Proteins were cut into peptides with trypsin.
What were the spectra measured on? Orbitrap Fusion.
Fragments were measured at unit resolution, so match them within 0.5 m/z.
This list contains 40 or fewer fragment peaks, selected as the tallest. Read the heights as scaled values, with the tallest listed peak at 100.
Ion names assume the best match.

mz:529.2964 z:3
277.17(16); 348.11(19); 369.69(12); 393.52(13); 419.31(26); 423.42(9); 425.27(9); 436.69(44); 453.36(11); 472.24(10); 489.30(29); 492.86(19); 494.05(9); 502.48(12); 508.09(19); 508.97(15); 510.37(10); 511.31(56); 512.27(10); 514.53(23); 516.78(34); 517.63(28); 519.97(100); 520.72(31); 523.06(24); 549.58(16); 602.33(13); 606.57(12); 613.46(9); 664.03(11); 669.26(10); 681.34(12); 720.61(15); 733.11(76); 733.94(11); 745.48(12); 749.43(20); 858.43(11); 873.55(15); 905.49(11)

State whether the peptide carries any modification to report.
Yes. Reportable: oxidation on M10.

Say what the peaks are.
489.30 [y4+] | 602.33 [y5+ +L] | 749.43 [y6+ +M[Oxidation]] | 905.49 [y8+ +GV] | 453.36 [y8++] | 681.34 [b7+] | 369.69 [b8++ +G] | 419.31 [b9++ +V] | 492.86 [b10++ +M[Oxidation]] | 549.58 [b11++ +L] | 606.57 [b12++ +N] | 664.03 [b13++ +D] | 720.61 [b14++ +L] | 472.24 [y4-NH3+]

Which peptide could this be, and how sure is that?
VRPATGVGVM[Oxidation]LNDLK
Probability: 99%
Competing matches: none close

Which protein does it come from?
S-(hydroxymethyl)glutathione dehydrogenase (KP509_09G017100, A0A8T2U4W2), residues 117 to 131.

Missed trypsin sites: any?
There are none.

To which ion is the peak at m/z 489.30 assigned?
The annotation at m/z 489.30 is y4+, which stands for the last 4 residues (NDLK), charge 1+.